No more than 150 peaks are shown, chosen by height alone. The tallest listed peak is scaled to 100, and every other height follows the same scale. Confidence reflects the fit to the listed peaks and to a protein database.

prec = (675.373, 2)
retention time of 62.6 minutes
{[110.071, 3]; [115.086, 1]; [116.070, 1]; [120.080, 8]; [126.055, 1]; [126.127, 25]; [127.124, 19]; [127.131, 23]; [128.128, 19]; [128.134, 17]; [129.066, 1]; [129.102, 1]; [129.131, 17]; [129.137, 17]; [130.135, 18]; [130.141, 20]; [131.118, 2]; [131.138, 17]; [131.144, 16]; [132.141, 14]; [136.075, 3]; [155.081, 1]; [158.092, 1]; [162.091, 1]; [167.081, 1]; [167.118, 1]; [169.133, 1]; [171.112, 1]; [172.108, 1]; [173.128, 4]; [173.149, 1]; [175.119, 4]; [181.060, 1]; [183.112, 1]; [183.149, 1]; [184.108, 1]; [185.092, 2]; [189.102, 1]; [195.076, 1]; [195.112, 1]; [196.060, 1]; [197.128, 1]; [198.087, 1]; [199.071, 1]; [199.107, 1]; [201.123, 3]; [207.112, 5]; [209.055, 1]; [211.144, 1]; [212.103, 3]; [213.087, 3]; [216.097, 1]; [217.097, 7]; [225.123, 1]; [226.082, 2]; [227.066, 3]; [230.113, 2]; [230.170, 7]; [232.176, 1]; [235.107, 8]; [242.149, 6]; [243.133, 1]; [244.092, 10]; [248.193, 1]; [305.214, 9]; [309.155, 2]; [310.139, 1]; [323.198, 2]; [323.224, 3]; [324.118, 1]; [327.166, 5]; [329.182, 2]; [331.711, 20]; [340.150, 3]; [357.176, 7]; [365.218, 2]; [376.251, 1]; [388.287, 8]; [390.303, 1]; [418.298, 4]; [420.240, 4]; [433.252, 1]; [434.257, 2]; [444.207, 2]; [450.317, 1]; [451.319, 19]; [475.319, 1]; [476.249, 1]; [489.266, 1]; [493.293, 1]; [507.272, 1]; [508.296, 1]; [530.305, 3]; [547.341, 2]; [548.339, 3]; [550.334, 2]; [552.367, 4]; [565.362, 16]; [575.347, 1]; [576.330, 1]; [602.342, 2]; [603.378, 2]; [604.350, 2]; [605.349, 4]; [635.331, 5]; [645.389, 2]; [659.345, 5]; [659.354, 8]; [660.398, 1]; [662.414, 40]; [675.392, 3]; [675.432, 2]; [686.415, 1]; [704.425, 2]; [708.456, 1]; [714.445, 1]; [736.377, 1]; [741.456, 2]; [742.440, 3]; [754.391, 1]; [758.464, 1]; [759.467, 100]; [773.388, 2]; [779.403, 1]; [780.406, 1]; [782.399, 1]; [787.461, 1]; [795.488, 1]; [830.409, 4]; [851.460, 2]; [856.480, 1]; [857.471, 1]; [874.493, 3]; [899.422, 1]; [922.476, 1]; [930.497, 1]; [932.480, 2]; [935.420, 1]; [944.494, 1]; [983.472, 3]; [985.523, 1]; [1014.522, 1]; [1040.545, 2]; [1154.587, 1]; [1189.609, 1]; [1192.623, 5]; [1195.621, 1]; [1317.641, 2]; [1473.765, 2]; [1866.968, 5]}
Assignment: FSLQDPPNK(tmtpro), probability 99%
Mods: a TMTpro tag on K9
Share of listed intensity explained: 71%
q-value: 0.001
Source protein: UDP-glucose 6-dehydrogenase (Ugdh, O70475)
Position in protein: 481-489
Protein's organism: Mus musculus
Order taken from the database: F1-S2, L3-Q4
Ions assigned: 759.47 y4, 662.41 y3, 126.13 reporter, 127.13 reporter, 130.14 reporter, 127.12 reporter, 128.13 reporter, 451.32 y1, 130.14 reporter, 129.14 reporter, 128.13 reporter, 129.13 reporter, 131.14 reporter, 565.36 y2, 131.14 reporter, 132.14 reporter, 244.09 internal-QD, 305.21 intact tag, 235.11 b2, 120.08 Imm-F, 217.10 b2-H2O, 357.18 internal-LQD, 242.15 internal-LQ, 207.11 a2, 173.13 internal-SL-CO, 548.34 y2-NH3, 201.12 internal-SL, 742.44 y4-NH3, 212.10 internal-PN, 874.49 y5, 213.09 internal-DP, 185.09 internal-DP-CO, 309.16 internal-PPN, 444.21 internal-SLQD, 645.39 y3-NH3, 741.46 y4-H2O, 329.18 internal-SLQ, 476.25 b4, 216.10 internal-QD-CO, 310.14 internal-DPP, 195.11 internal-PP, 856.48 y5-H2O, 985.52 y6-NH3, 183.11 internal-SL-H2O, 899.42 b8, 184.11 internal-PN-CO, 167.12 internal-PP-CO, 857.47 y5-NH3

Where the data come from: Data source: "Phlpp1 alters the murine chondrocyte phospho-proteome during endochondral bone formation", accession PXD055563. The sample originates from Mus musculus. Sample conditions: material: chondrocytes; extract: total protein (unenriched); fraction: 11. Peptides were produced with trypsin as the protease. Instrument used: Orbitrap Fusion Lumos.